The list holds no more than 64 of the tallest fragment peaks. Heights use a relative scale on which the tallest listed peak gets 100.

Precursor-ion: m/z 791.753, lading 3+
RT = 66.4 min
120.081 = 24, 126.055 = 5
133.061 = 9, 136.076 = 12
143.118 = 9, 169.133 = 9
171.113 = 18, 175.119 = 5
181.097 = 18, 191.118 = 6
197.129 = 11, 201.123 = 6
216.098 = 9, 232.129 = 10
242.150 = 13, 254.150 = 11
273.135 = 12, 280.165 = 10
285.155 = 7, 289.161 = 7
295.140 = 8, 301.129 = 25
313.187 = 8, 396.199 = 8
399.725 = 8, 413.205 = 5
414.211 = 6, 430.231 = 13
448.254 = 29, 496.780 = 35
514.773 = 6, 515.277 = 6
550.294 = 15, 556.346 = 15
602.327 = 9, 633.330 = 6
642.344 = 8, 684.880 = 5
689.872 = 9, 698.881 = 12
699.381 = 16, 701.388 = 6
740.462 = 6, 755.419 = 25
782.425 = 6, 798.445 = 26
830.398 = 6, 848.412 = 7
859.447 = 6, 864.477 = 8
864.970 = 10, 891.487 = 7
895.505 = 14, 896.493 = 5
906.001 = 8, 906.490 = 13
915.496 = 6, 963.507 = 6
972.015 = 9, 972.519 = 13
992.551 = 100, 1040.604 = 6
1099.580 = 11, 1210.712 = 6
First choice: VAAAAYETAYGLTVPPPVIAENR
Reliability: very strong, 99%
Molecular formula: C108H169N27O33 | Theoretical neutral mass: 2372.2376 Da | Bond coverage: 11 of 22 | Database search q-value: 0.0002 | Precursor neutral mass: 2372.237 Da
Fragment ions:
- 175.119: y1
- 289.161: y2
- 602.327: y5
- 701.388: y6
- 798.445: y7
- 399.725: y7^2
- 895.505: y8
- 448.254: y8^2
- 992.551: y9
- 496.780: y9^2
- 171.113: b2
- 242.150: b3
- 313.187: b4
- 848.412: b9
- 830.398: b9-H2O
- 143.118: a2
- 169.133: internal VP-CO
- 197.129: internal VP
- 201.123: internal TV
- 285.155: internal AAAA
- 136.076: imm(Y)
- 896.493: y8 isotope
Likely interfering peptide: AGMIGITQALAPGLAAK (2+, m/z 791.95): y6 556.346, y8 740.462, y11 1040.604, y13 1210.712

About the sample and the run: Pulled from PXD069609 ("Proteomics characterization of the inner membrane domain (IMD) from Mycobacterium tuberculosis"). The origin of the sample is Mycobacterium tuberculosis TBR27. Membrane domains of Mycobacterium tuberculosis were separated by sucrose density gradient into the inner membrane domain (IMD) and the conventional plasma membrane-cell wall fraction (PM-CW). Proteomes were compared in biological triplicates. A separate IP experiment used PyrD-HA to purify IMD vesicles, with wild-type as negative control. The sample: material: inner membrane domain fraction; medium: Middlebrook 7H9 with OADC. Digestion of the proteins employed trypsin. Which instrument? Q Exactive.